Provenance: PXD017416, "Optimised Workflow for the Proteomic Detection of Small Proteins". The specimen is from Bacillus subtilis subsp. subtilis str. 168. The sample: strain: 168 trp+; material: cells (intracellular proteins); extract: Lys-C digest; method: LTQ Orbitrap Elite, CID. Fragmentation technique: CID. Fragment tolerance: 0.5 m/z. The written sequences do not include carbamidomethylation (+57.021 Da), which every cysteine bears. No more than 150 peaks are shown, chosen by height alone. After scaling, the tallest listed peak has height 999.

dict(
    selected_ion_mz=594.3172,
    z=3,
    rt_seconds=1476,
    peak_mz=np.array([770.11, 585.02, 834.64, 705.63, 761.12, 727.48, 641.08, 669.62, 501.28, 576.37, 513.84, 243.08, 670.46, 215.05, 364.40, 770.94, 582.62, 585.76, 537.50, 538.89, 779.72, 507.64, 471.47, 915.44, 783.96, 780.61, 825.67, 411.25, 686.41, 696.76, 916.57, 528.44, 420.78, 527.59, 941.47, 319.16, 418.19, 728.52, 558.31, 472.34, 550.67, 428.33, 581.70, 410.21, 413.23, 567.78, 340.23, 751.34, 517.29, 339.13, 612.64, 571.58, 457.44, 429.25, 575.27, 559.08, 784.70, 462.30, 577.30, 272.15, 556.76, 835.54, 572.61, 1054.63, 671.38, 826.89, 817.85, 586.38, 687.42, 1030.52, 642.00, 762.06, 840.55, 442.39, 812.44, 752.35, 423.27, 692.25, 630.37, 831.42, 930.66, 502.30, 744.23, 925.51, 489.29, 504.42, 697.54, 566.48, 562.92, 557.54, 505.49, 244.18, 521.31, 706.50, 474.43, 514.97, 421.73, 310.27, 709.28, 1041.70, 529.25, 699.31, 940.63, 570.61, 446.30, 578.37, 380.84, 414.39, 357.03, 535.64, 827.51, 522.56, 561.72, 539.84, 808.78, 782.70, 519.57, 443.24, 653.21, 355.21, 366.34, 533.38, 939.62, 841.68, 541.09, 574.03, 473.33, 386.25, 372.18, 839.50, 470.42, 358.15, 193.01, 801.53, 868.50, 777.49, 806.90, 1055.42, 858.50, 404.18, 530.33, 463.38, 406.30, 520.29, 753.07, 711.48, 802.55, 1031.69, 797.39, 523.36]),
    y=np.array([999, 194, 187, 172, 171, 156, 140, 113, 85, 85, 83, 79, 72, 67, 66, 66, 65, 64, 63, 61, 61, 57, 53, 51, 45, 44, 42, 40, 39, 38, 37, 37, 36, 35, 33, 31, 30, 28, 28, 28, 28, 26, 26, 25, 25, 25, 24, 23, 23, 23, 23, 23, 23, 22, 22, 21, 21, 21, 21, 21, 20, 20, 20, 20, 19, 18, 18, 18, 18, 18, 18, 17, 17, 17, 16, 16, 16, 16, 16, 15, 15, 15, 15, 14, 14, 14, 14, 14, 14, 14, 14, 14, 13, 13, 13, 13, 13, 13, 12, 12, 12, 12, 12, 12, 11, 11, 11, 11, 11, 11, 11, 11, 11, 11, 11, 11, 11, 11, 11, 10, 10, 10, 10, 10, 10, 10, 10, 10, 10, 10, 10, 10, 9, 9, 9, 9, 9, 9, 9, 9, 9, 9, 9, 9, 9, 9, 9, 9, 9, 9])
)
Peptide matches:
  LEEEGFHVIPNARAAK: 0.99
Calculated mass: 1779.9268 Da; Precursor mass error: +1.7 ppm; Explained intensity: 45%; Backbone bonds with an ion: 9 of 15; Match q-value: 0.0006; From protein: Formate-dependent phosphoribosylglycinamide formyltransferase (purT, P39771); Protein positions: 86-101; Organism: Bacillus subtilis
Ion assignments: [(243.08, "b2"), (420.78, "y8^2+"), (471.47, "b8^2+"), (501.28, "b4"), (502.30, "b4 iso1"), (513.84, "y14^3+"), (538.89, "y10^2+"), (558.31, "b5"), (576.37, "b10^2+"), (641.08, "y12^2+"), (705.63, "y13^2+"), (727.48, "y7"), (728.52, "y7 iso1"), (761.12, "y14-18^2+"), (770.11, "y14^2+"), (834.64, "y15^2+"), (941.47, "b8")]